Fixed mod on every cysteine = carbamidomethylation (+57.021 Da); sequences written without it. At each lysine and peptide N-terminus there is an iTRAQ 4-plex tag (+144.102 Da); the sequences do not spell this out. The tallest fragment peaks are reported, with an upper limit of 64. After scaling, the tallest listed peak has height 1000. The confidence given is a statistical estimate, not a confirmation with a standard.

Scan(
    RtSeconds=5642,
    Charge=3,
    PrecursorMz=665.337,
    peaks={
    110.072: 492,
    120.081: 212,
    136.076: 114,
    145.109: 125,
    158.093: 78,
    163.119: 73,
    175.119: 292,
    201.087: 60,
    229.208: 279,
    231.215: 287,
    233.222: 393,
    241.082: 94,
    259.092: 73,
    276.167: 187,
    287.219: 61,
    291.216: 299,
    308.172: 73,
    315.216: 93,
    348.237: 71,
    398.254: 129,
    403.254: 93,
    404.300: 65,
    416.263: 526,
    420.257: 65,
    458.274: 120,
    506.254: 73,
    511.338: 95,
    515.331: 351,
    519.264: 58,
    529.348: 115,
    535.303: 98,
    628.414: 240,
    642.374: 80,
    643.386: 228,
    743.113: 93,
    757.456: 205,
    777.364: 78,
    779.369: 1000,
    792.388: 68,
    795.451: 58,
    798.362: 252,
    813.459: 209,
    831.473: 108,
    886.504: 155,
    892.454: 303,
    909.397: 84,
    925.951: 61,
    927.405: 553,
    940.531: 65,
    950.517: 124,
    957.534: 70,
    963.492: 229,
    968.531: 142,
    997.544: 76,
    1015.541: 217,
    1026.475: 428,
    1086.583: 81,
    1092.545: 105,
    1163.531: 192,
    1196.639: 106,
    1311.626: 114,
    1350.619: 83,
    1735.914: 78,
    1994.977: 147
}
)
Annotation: y(1) +R (175.12); y(2) +T (276.17); y(4) +TE (506.25); y(6) +YE (798.36); y(7) +E (927.41); y(8) +V (1026.48); y(9) +H (1163.53); b(2) +GI (315.22); b(3) +T (416.26); b(4) +I (529.35); b(5) +N (643.39); b(7) +TS (831.47); b(8) +H (968.53); b(10) +VE (1196.64); y(1)-NH3 (158.09); y(7)-H2O (909.40); b(3)-H2O (398.25); b(4)-H2O (511.34); b(7)-H2O (813.46); b(8)-H2O (950.52); a(2) (287.22); a(8) (940.53); imm(H) (110.07); imm(Y) (136.08); whole tag (145.11)
Best hit: GITINTSHVEYETETR (prob. 0.99)
Mods: only the fixed ones
Formula: C82[13C]3H136N23[15N]O31
Calculated mass: 1992.9874 Da
Intensity explained: 44%
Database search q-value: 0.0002
Observed mass: 1992.989 Da

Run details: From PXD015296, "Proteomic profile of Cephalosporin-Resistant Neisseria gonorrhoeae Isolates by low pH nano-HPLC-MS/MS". Species sampled: Neisseria gonorrhoeae. Sample conditions: material: cells; medium: GC agar; time: 20 h growth; extract: whole-cell lysate, tryptic peptides; itraq channels: reference strain ATCC 49226 (114) and three cephalosporin-resistant clinical isolates (115, 116, 117). The digesting enzyme was trypsin. Run on Q Exactive.